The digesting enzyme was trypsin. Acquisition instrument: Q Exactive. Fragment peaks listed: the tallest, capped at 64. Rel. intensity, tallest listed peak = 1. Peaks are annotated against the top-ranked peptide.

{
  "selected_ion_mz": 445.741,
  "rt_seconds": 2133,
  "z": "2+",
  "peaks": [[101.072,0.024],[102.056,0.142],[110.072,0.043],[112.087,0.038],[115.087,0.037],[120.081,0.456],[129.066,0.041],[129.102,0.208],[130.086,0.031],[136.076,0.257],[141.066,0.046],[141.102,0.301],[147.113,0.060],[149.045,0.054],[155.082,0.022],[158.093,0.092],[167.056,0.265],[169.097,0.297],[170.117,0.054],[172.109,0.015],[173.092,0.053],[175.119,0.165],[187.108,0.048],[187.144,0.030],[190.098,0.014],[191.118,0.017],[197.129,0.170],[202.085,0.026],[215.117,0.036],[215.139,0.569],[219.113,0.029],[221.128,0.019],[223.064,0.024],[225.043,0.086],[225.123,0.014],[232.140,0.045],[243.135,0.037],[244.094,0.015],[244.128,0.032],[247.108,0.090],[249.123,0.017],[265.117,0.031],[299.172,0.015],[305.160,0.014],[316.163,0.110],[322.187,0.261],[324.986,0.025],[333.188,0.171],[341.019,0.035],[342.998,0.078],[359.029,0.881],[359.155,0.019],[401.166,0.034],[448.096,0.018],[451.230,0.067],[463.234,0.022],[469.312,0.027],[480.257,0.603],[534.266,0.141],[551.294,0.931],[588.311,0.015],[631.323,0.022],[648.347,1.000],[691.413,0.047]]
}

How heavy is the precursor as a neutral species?
Applying (m/z − 1.00728) × 2 yields 889.467 Da.

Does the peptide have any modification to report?
Modifications to report: none.

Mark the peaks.
y1 175.119
y2 232.140
y3 333.188
y4 480.257
y5 551.294
y6 648.347
b2 243.135
y1-NH3 158.093
y2-NH3 215.117
y3-NH3 316.163
y4-NH3 463.234
y5-NH3 534.266
y6-NH3 631.323
b2-H2O 225.123
a1 102.056
a2 215.139
internal-PA-CO 141.102
internal-PA 169.097
internal-AF-CO 191.118
internal-AF 219.113
internal-FT-CO 221.128
internal-FT 249.123
imm. R-NH3 112.087
imm. F 120.081

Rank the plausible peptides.
ELPAFTGR
Conf.: near certain, 99%

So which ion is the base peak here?
m/z: 648.347 | Ion: y6 | Description: the last 6 residues (PAFTGR), charge 1+

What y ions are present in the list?
y1, y2, y3, y4, y5 and y6.

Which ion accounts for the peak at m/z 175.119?
That's y1 at m/z 175.119, in other words the last residue (R), charge 1+.